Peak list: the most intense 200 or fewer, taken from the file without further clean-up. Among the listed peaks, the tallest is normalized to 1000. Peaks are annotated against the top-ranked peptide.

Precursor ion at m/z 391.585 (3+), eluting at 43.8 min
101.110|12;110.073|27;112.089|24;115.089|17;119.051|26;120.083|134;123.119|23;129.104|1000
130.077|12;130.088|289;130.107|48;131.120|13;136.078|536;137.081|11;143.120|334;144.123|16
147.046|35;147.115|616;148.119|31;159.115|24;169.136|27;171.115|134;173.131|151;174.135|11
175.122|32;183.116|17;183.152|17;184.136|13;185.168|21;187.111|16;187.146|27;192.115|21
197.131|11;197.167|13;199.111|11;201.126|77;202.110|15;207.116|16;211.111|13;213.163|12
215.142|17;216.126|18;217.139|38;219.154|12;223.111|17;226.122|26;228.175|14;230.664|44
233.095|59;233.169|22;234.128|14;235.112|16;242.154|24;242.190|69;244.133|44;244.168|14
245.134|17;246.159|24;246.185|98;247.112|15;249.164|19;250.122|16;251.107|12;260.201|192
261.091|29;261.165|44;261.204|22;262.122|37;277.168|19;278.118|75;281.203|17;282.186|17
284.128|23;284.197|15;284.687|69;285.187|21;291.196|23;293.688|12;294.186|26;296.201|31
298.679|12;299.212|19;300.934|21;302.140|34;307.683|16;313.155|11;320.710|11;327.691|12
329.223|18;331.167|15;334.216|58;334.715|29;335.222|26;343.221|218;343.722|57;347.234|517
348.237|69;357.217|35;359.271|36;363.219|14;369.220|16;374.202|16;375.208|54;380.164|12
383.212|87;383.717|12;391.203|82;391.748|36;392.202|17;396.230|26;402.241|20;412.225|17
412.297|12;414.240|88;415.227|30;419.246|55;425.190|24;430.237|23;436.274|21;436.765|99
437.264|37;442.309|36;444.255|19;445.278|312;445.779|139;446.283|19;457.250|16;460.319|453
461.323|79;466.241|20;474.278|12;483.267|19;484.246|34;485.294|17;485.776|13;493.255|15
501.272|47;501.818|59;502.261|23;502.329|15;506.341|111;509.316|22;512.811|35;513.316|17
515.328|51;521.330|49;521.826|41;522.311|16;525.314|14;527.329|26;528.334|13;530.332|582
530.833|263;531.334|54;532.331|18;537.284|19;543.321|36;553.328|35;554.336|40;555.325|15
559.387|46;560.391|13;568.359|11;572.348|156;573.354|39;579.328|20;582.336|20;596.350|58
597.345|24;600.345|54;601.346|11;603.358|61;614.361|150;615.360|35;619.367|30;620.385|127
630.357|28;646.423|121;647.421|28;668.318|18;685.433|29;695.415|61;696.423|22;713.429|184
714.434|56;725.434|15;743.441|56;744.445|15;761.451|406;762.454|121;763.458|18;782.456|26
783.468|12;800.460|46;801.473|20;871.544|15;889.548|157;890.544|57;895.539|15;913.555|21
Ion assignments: immonium K 101.11; y(1)-H2O 129.10; y(1)-NH3 130.09; y(1)-H2O 13C 130.11; a(2) 143.12; a(2) 13C 144.12; y(1) 147.12; y(1) 13C 148.12; internal SV-CO 159.12; b(2) 171.12; internal IS-CO 173.13; internal IS-CO 13C 174.14; internal IS-H2O 183.12; internal VI-CO 185.17; internal SV 187.11; internal IS 201.13; internal VI 213.16; y(4)²⁺ 230.66; y(2)-H2O 242.19; internal KD 244.13; internal KD 13C 245.13; y(2) 260.20; y(2) 13C 261.20; internal DSV-H2O 284.13; b(6)-H2O²⁺ 298.68; internal GLK 299.21; internal DSV 302.14; b(6)²⁺ 307.68; internal KDS-H2O 313.16; y(3)-H2O 329.22; internal KDS 331.17; y(3) 347.23; y(3) 13C 348.24; b(7)²⁺ 357.22; b(4) 412.30; internal GLKD 414.24; internal DSVI 415.23; internal KDSV 430.24; y(8)-H2O²⁺ 436.27; y(8)-NH3²⁺ 436.77; y(8)-NH3²⁺ 13C 437.26; y(4)-H2O 442.31; internal LKDS 444.26; y(8)²⁺ 445.28; y(8)²⁺ 13C 445.78; y(8)²⁺ 13C2 446.28; y(4) 460.32; y(4) 13C 461.32; y(9)²⁺ 501.82; b(5)-H2O 509.32; y(10)-H2O²⁺ 521.33; b(5) 527.33; b(5) 13C 528.33; y(10)²⁺ 530.33; y(10)²⁺ 13C 530.83; y(10)²⁺ 13C2 531.33; y(5) 559.39; y(5) 13C 560.39; b(6)-H2O 596.35; b(6) 614.36; b(6) 13C 615.36; y(6) 646.42; y(6) 13C 647.42; a(7) 685.43; b(7)-H2O 695.42; b(7)-H2O 13C 696.42; b(7) 713.43; b(7) 13C 714.43; y(7)-H2O 743.44; y(7)-H2O 13C 744.45; y(7) 761.45; y(7) 13C 762.45; y(7) 13C2 763.46; y(8)-H2O 871.54; y(8) 889.55; y(8) 13C 890.54; b(9)-H2O 895.54; b(9) 913.56
Putative peptide: IGLKDSVISIK
Chance of being right: 99%
Alternatives: none close
Monoisotopic mass: 1171.7176 Da | Intensity explained: 65% | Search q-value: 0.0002 | Protein: Acetate kinase (ackA, A0A1D2LLN0) | Species: Brochothrix thermosphacta | Residues the ladder does not order: none

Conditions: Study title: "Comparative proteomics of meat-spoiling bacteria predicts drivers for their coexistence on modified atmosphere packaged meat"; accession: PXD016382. Digested with trypsin. Run on Q Exactive HF-X, fragmented with HCD.